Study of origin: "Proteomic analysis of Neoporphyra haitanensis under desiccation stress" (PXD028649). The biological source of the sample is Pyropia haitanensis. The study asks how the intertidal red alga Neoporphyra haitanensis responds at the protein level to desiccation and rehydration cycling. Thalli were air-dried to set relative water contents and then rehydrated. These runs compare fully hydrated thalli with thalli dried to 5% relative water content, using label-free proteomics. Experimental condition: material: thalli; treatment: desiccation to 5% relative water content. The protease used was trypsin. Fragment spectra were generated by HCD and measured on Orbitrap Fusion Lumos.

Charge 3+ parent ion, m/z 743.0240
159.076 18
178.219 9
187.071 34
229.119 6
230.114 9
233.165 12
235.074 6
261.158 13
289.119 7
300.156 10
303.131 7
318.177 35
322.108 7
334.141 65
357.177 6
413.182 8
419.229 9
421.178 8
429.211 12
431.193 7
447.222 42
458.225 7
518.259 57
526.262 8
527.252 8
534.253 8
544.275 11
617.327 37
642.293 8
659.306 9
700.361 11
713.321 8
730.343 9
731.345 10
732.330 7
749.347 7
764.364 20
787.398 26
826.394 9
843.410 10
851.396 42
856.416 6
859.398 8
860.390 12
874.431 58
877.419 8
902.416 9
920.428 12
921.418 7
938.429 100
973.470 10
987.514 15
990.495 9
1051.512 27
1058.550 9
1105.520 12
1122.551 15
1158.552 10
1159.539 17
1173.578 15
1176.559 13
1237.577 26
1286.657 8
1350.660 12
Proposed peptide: GEFLSNTQLDALSSM(ox)VAEGNK
Confidence in the match: 99%
Lower-ranked matches: -
Elemental formula: C93H151N25O36S; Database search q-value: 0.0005; Order not shown by the fragments: G1-E2, N6-T7, A17-E18, N20-K21
Assignments: 261.158: y2; 318.177: y3; 518.259: y5; 617.327: y6; 764.364: y7; 851.396: y8; 938.429: y9; 1051.512: y10; 526.262: y10++; 1122.551: y11; 1237.577: y12; 1350.660: y13; 187.071: b2; 334.141: b3; 447.222: b4; 534.253: b5; 749.347: b7; 990.495: b9; 1105.520: b10; 1176.559: b11; 700.361: y7-CH4SO; 787.398: y8-CH4SO; 874.431: y9-CH4SO; 987.514: y10-CH4SO; 1058.550: y11-CH4SO; 1173.578: y12-CH4SO; 1286.657: y13-CH4SO; 429.211: b4-H2O; 731.345: b7-H2O; 732.330: b7-NH3; 859.398: b8-H2O; 860.390: b8-NH3; 973.470: b9-NH3; 1158.552: b11-H2O; 1159.539: b11-NH3; 159.076: a2; 419.229: a4; 229.119: internal-LD; 230.114: internal-TQ; 235.074: internal-SM(ox); 300.156: internal-LDA; 303.131: internal-SNT; 322.108: internal-SSM(ox); 357.177: internal-QLD; 421.178: internal-SSM(ox)V; 431.193: internal-SNTQ; 458.225: internal-TQLD